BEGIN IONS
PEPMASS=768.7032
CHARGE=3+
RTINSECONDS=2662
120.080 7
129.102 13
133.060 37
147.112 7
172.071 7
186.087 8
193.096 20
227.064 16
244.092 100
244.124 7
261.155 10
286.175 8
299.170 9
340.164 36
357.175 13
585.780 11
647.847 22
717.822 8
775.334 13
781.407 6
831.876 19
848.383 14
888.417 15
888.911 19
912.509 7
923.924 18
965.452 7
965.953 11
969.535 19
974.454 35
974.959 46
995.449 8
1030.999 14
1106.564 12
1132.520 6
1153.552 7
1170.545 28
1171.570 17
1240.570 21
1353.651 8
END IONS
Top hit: DQITALLDTSNHFGSGNNSANK
ID confidence: near certain
Alternatives: n/a
PTMs: none
Elemental formula: C95H150N30O37
Explained intensity: 62%
Species: Caenorhabditis elegans
Observed mass: 2303.088 Da
Peaks accounted for:
147.11 y1
261.16 y2
848.38 y9
995.45 y10
1132.52 y11
717.82 y14^2
775.33 y15^2
831.88 y16^2
888.42 y17^2
923.92 y18^2
974.45 y19^2
1031.00 y20^2
244.09 b2
357.18 b3
129.10 y1-H2O
244.12 y2-NH3
965.45 y19-H2O^2
965.95 y19-NH3^2
227.06 b2-NH3
172.07 internal GN
186.09 internal AN
286.18 internal ITA
120.08 imm(F)
888.91 y17^2 13C
974.96 y19^2 13C

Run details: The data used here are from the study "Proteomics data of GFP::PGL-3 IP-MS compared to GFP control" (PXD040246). Sample organism: Caenorhabditis elegans. Experimental condition: material: embryos; treatment: heat stress (26 °C); extract: GFP-Trap immunoprecipitation. The protease used was trypsin. MS instrument: Orbitrap Exploris 480 | fragmentation: HCD.